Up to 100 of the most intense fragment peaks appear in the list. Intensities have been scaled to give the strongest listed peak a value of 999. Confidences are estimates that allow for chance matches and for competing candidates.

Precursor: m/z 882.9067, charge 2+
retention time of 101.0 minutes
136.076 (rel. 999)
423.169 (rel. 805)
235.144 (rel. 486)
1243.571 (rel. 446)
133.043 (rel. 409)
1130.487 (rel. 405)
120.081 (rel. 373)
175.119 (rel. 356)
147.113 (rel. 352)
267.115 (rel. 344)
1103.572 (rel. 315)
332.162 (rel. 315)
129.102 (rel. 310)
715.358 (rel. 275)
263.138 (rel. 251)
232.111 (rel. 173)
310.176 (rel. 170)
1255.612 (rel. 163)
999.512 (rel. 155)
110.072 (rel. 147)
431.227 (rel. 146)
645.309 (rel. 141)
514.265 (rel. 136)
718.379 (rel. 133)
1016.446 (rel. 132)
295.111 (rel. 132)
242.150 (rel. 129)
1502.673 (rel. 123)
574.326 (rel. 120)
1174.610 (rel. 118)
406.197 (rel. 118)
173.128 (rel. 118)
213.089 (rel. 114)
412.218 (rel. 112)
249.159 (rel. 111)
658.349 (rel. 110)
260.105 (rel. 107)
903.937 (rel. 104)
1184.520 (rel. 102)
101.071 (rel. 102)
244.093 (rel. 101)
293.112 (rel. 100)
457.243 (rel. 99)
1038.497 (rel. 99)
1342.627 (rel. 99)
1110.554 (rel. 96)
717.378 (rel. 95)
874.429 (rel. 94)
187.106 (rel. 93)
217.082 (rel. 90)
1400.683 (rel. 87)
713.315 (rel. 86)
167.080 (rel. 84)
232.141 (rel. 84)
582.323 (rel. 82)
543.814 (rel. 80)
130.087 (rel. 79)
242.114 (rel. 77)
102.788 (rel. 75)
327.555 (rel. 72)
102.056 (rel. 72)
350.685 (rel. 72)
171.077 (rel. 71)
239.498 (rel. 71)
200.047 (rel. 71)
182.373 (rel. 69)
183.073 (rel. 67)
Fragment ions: 147.11 = y1 +K; 310.18 = y2 +Y; 457.24 = y3 +F; 514.27 = y4 +G; 645.31 = y5 +M; 1016.45 = y8 +NQE; 1130.49 = y9 +N; 1243.57 = y10 +I; 1342.63 = y11 +V; 1502.67 = y12 +C(cam); 263.14 = b2 +VY; 423.17 = b3 +C(cam); 129.10 = y1-H2O; 130.09 = y1-NH3; 235.14 = a2; 232.11 = int. C(cam)V-CO; 260.11 = int. C(cam)V; 101.07 = imm Q; 102.06 = imm E; 120.08 = imm F; 133.04 = imm C(cam); 136.08 = imm Y
Putative peptide: VYC(cam)VINNQEMGFYK
Reliability: high
Chemical formula: C79H117N19O23S2
Monoisotopic mass: 1763.8011 Da
Error: -1.3 ppm
Explained intensity: 53%
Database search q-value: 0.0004
From protein: Spectrin beta chain, non-erythrocytic 1 (SPTBN1, Q01082)
Protein positions: 2225-2238
Measured neutral mass: 1763.799 Da
Peptide ends: one end was not made by the enzyme
Order not shown by the fragments: V1-Y2, N7-E9

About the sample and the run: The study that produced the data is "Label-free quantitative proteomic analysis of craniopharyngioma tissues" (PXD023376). Sample source (organism): Homo sapiens. Sample conditions: material: tumor tissue; clinical group: adamantinomatous craniopharyngioma. For digestion, trypsin was used. Spectra from Q Exactive Plus, fragmentation method HCD.